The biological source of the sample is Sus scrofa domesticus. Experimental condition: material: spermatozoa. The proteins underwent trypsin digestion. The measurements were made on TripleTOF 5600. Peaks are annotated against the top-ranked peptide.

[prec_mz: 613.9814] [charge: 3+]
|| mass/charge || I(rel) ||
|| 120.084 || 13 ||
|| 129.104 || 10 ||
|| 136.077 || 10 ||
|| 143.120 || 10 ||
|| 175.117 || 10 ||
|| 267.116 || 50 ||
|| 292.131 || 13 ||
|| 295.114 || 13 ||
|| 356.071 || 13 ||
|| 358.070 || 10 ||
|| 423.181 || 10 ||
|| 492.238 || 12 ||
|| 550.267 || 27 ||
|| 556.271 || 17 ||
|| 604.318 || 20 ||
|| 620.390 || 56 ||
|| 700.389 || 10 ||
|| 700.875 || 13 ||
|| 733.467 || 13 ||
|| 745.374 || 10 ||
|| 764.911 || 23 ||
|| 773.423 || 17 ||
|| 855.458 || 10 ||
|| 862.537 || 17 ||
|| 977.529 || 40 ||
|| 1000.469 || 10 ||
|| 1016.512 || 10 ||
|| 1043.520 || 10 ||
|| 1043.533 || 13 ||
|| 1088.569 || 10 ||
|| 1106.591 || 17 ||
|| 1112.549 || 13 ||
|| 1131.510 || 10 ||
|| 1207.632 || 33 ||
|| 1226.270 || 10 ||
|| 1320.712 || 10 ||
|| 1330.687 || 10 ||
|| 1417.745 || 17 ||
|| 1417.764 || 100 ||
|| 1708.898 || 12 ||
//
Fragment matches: 175.12 -> y(1), 620.39 -> y(5), 733.47 -> y(6), 977.53 -> y(8), 1106.59 -> y(9), 1207.63 -> y(10), 604.32 -> y(10)++, 1320.71 -> y(11), 1417.76 -> y(12), 773.42 -> y(13)++, 1708.90 -> y(14), 295.11 -> b(2), 1088.57 -> y(9)-H2O, 700.39 -> y(12)-H2O++, 700.88 -> y(12)-NH3++, 764.91 -> y(13)-NH3++, 267.12 -> a(2), 292.13 -> int. YQ, 120.08 -> F immonium, 136.08 -> Y immonium
Candidates:
1. MYQPLTEDEIGLFKR (confidence 0.99)
Mods: none; Precursor error: -0.7 ppm; Intensity explained: 66%; Backbone bonds with an ion: 10 of 14; Observed mass: 1838.922 Da